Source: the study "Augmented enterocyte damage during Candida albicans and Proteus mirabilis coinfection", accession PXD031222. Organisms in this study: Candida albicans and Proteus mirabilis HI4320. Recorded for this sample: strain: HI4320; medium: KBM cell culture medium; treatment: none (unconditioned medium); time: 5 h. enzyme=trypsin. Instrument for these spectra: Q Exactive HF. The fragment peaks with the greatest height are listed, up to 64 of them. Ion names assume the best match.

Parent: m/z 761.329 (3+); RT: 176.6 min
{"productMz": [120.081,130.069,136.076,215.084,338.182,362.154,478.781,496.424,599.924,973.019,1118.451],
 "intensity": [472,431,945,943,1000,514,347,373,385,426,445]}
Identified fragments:
338.182: y2
136.076: Y immonium
120.081: F immonium
Top candidate: HNPEFTMMELYMAYADYR
Estimated confidence: 60%
Neutral mass: 2280.965 Da